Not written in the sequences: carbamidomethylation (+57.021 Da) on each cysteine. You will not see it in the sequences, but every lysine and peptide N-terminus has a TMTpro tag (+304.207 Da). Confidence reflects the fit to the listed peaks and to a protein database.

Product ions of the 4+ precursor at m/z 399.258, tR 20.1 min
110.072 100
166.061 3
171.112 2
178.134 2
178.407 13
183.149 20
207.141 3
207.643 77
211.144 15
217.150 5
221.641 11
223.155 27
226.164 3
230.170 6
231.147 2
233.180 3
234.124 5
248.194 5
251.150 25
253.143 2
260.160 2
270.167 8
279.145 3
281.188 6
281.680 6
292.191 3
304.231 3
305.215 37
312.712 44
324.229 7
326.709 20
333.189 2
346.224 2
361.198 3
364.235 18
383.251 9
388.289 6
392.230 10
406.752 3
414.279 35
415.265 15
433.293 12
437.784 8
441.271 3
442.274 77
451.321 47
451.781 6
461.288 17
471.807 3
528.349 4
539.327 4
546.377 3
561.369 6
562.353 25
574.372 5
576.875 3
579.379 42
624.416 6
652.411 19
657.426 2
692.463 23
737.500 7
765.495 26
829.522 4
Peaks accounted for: 110.072: imm H | 442.274: b1+ | 451.321: y1+ | 579.379: y2+ | 305.215: intact tag | 414.279: a1+ | 223.155: int(LH-CO) | 765.495: b4+ | 251.150: int(LH) | 562.353: y2-NH3+ | 692.463: y3+ | 326.709: b3++ | 183.149: int(PL-CO) | 652.411: b3+ | 364.235: int(LLH) | 461.288: int(PLLH) | 211.144: int(PL) | 415.265: y4++ | 221.641: b1++ | 383.251: b4++ | 270.167: b2++ | 737.500: a4+ | 324.229: int(PLL) | 561.369: y2-H2O+ | 451.781: b5++ | 624.416: a3+ | 281.680: y2-NH3++ | 574.372: int(PLLHI) | 829.522: y4+ | 528.349: y6++ | 539.327: b2+ | 576.875: y7++ | 471.807: y5++ | 226.164: y1++ | 406.752: y4-NH3++
Shortlist:
1. HPLLHIQK, 0.99
Modified residues: only the fixed ones; Formula: C62[13C]14H126N16[15N]4O16; Calculated mass: 1593.0012 Da; Bond coverage: 7 of 7; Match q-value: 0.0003; Protein: Endoplasmic reticulum resident protein 44 (ERP44, Q9BS26); Location: 306-313; Residues the ladder does not order: none

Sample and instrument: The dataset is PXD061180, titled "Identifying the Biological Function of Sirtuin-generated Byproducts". Organism(s): Homo sapiens. Enzymatic digestion was performed using trypsin. Instrument: Orbitrap Fusion Lumos, HCD.